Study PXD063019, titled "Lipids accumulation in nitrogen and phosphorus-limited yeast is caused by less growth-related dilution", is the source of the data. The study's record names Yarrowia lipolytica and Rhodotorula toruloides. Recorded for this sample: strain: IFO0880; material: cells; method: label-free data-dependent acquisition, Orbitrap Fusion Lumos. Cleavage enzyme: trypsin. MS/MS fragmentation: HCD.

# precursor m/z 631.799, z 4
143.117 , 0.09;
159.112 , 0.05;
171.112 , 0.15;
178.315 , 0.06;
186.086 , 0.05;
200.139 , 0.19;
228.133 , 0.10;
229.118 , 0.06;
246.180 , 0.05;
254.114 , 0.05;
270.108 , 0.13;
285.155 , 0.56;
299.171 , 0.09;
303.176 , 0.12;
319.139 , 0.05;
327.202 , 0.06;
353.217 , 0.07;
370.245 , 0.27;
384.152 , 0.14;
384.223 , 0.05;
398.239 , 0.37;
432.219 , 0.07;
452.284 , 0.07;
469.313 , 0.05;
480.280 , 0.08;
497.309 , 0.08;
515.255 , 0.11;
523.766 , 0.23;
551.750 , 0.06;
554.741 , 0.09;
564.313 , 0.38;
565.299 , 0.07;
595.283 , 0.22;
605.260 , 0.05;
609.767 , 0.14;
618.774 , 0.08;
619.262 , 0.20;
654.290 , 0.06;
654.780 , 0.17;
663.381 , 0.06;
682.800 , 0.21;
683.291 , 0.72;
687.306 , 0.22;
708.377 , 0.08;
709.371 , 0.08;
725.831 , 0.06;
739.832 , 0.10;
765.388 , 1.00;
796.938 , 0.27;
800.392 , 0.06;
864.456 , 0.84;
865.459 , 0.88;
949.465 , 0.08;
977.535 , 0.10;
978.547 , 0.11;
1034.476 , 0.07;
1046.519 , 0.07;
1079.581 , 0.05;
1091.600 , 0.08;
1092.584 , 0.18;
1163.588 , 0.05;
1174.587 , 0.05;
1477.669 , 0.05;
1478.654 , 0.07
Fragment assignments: 246.180 -> y2 +VK, 564.313 -> y5 +GFN, 663.381 -> y6 +V, 949.465 -> y9 +GDN, 1046.519 -> y10 +P, 523.766 -> y10^2+, 765.388 -> y15^2+, 554.741 -> b9^2+, 619.262 -> b10^2+ +E, 654.780 -> b11^2+ +A, 683.291 -> b12^2+ +G, 1478.654 -> b13 +L, 739.832 -> b13^2+, 654.290 -> b18^3+, 515.255 -> y10-NH3^2+, 159.112 -> a2, 270.108 -> int. PGD, 319.139 -> int. GFN, 384.152 -> int. PGDN
Putative peptide: SVEM(+15.99)HHEQ(+0.98)LEAGLPGDNVGFNVK
Reliability: 50%
Lower-ranked matches: SVEMH(+15.99)HEQ(+0.98)LEAGLPGDNVGFNVK - 15%; SVEMHH(+15.99)EQ(+0.98)LEAGLPGDNVGFNVK - 15%; none of these - 20%
The peaks do not settle the modification site.